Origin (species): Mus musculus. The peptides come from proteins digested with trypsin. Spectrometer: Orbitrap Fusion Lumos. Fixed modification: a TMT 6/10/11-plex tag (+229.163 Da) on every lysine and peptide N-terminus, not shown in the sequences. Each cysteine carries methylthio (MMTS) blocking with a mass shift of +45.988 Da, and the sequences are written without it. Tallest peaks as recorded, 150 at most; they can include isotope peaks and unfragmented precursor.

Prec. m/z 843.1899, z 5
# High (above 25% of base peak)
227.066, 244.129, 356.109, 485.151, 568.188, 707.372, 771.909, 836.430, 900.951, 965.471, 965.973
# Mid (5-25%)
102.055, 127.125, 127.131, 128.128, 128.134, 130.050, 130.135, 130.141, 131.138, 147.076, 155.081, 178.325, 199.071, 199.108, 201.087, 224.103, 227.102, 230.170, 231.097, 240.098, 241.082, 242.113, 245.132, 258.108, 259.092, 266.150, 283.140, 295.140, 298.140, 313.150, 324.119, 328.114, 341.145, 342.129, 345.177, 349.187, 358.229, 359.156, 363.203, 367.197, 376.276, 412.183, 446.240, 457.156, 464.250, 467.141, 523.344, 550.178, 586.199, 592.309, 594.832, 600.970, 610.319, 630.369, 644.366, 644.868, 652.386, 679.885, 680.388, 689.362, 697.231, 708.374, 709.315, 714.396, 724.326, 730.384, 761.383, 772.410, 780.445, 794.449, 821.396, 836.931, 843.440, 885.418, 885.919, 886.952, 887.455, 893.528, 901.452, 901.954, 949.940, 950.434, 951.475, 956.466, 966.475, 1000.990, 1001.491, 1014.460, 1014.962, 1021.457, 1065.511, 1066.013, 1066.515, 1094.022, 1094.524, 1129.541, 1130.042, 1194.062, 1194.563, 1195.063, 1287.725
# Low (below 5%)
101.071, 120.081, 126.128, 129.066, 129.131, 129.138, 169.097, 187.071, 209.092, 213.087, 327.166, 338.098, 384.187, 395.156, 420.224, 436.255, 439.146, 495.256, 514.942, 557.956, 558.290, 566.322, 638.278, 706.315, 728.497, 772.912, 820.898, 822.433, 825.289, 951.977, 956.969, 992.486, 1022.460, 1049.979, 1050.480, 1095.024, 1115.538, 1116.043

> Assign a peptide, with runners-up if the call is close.
QVFRLEEGVAS(ph)DEEEAEGAEPGSAPGQEPEAPPPATPQ
ID confidence: 0.99

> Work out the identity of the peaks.
y2 = 244.13, b15-98^2 = 965.47, b12-98^2 = 771.91, b14-98^2 = 900.95, b15-98^2+i = 965.97, y7 = 707.37, b13-98^2 = 836.43, internal PGQE = 412.18, b14-98^2+i = 901.45, b12-98^2+i = 772.41, y1 = 147.08, internal PPPAT = 464.25, b18-98^2 = 1094.02, y2-17 = 227.10, b9^2 = 644.37, b16-98^2 = 1000.99, b17-98^2 = 1065.51, internal PGQ = 283.14, b13-98^2+i = 836.93, b16-98^2+i = 1001.49, internal QE = 258.11, tag ion = 230.17, b18-98^2+i = 1094.52, b17-98^2+i = 1066.01, b20-98^2 = 1194.06, b15^2 = 1014.46, immonium E = 102.06, b19-98^2 = 1129.54, b15-98^2+2i = 966.48, y6 = 610.32, internal APPP = 363.20, internal AEP = 298.14, b19-98^2+i = 1130.04, b14^2 = 949.94, b20-98^2+i = 1194.56, internal PPAT = 367.20, b14^2+i = 950.43, b9^2+i = 644.87, b15^2+i = 1014.96, b10^2 = 679.89, internal EA = 201.09, y7-18 = 689.36, b13^2 = 885.42, b11-98^2 = 714.40, internal EE-18 = 241.08, internal PGSA = 313.15, internal EE = 259.09, internal PGS-18 = 224.10, internal PG = 155.08, y8-17 = 761.38, b12^2+i = 821.40, reporter = 127.13, internal PGS = 242.11, internal TP = 199.11, b13^2+i = 885.92, b14-98^2+2i = 901.95, y7+i = 708.37, y3 = 345.18, reporter = 128.13, reporter = 130.14, y6-18 = 592.31, b20-98^2+2i = 1195.06, reporter = 127.13, internal QE-18 = 240.10, y2+i = 245.13, reporter = 130.14, b17-98^2+2i = 1066.52, reporter = 128.13, reporter = 131.14, b9 = 1287.73, internal APP = 266.15, b8^2 = 594.83, internal EE-28 = 231.10, b1 = 358.23, b10^2+i = 680.39, b12^2 = 820.90, reporter = 126.13, b7^2 = 566.32, reporter = 129.13, immonium Q = 101.07, b18-98^2+2i = 1095.02, internal PGQEPE = 638.28, b16^2 = 1049.98, reporter = 129.14, y3-18 = 327.17, y1-18 = 129.07, b16^2+i = 1050.48, internal EG = 187.07, internal AP = 169.10, b12-98^2+2i = 772.91, y11-18 = 1115.54, immonium F = 120.08, y5-18 = 495.26

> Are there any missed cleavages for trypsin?
1 missed, following R4.